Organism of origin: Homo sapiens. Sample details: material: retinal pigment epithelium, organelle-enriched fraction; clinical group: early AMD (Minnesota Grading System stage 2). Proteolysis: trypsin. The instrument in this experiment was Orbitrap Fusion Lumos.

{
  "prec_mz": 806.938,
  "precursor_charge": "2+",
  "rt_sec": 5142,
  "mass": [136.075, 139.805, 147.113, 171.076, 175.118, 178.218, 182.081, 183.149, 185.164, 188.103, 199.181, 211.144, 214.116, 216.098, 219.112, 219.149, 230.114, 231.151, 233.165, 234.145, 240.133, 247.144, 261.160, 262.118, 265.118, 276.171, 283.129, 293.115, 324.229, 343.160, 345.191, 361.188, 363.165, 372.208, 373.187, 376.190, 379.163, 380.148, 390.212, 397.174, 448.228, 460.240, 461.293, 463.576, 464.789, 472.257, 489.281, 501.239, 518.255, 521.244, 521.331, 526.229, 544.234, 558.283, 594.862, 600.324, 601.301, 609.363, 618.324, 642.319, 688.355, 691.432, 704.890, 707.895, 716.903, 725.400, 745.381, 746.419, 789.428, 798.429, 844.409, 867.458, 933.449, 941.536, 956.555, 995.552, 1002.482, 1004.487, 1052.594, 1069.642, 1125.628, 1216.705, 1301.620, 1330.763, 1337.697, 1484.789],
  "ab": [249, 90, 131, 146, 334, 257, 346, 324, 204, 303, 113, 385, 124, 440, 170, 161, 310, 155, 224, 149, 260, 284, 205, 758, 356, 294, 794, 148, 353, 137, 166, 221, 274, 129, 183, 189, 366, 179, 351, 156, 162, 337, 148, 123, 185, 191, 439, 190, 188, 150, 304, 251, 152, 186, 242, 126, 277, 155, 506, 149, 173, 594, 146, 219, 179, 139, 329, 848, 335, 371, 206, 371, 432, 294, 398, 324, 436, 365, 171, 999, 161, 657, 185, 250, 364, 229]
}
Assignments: 182.081 = y(1) +Y, 283.129 = y(2) +T, 397.174 = y(3) +N, 544.234 = y(4) +F, 867.458 = y(7) +PLI, 995.552 = y(8) +K, 1337.697 = y(11) +NVE, 1484.789 = y(12) +F, 276.171 = b(2) +KF, 390.212 = b(3) +N, 489.281 = b(4) +V, 618.324 = b(5) +E, 746.419 = b(6) +K, 956.555 = b(8) +PL, 1069.642 = b(9) +I, 1216.705 = b(10) +F, 1330.763 = b(11) +N, 265.118 = y(2)-H2O, 379.163 = y(3)-H2O, 380.148 = y(3)-NH3, 526.229 = y(4)-H2O, 372.208 = b(3)-H2O, 373.187 = b(3)-NH3, 472.257 = b(4)-NH3, 601.301 = b(5)-NH3, 707.895 = b(12)-NH3^2, 798.429 = p-NH3^2, 183.149 = internal PL-CO, 188.103 = internal NT-CO, 211.144 = internal PL, 214.116 = internal NV, 216.098 = internal NT, 233.165 = internal IF-CO, 261.160 = internal IF, 262.118 = internal FN, 324.229 = internal PLI, 343.160 = internal NVE, 361.188 = internal FNV, 363.165 = internal FNT, 136.075 = Imm-Y
Peptide: KFNVEKPLIFNTY, probability 99%
Modifications: none
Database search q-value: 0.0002
Protein match: Proline dehydrogenase 1, mitochondrial (PRODH, O43272)
Position in protein: 400-412
Protein's organism: Homo sapiens
Peptide ends: one end was not made by the enzyme
Order not shown by the fragments: P7-L8